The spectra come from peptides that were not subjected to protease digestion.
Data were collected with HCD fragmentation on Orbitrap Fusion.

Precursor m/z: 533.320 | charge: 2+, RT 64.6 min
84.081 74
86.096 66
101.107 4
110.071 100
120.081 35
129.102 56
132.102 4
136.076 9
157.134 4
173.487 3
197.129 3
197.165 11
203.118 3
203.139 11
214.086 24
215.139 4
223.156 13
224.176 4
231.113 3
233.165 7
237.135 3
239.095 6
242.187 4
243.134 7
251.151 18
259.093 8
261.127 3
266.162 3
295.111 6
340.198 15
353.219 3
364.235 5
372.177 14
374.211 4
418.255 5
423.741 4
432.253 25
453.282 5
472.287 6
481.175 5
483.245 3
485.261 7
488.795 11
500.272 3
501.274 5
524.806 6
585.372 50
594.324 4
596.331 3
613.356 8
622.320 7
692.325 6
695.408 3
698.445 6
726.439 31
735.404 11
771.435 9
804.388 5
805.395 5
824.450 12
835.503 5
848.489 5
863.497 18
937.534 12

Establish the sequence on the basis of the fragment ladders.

Precursor: m/z 533.320; charge: 2+; neutral mass: 1064.625 Da.

Starting from water plus a proton (19.018), the y series reads from the C-terminus:
y2 203.139: +184.121 = a gap (could be A + L/I, in either order)
y3 340.198: +137.059 = H
y4 453.282: +113.084 = L/I
y6 695.408: +242.126 = a gap (could be E + L/I, or K + N, in either order)
y7 824.450: +129.042 = E
y8 937.534: +113.084 = L/I
Remaining mass between the last y ion and MH+: 128.10 = K

With a proton (1.007) as the starting point, the b ladder from the N-terminus reads:
b2 242.187: +241.180 = a gap (could be K + L/I, in either order)
b4 500.272: +258.085 = perhaps E + E
b5 613.356: +113.084 = L/I
b6 726.439: +113.083 = L/I
b7 863.497: +137.058 = H
Last b ion to whole peptide (MH+, less water): 184.13 = a gap (could be A + L/I, in either order)

Between the cleavages of b 500.272 and y 695.408, by the precursor mass: 129.04 = E

Result: KLEELLH<gap 184.121>, incomplete where a mass is shown. Leu and Ile weigh the same, so both are written L.

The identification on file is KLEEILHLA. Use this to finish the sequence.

LA weighs 184.121, for the gap of 184.121.
Whole peptide: calculated 1064.623 Da, measured 1064.625.

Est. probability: 99%
Peak labels: y2 (203.139) | y3 (340.198) | y4 (453.282) | y6 (695.408) | y7 (824.450) | y8 (937.534) | b2 (242.187) | b4 (500.272) | b5 (613.356) | b6 (726.439) | b7 (863.497) | b7++ (432.253) | b8++ (488.795) | b2-H2O (224.176) | b3-H2O (353.219) | b4-NH3 (483.245) | b5-NH3 (596.331) | b7-NH3++ (423.741) | a1 (101.107) | a6 (698.445) | a7 (835.503) | precursor-NH3++ (524.806) | internal LE-CO (215.139) | internal LH-CO (223.156) | internal LE (243.134) | internal LH (251.151) | internal EE (259.093) | internal ILH (364.235) | internal LEE (372.177) | internal LEEI (485.261) | imm(K-NH3) (84.081) | imm(L/I) (86.096) | imm(H) (110.071)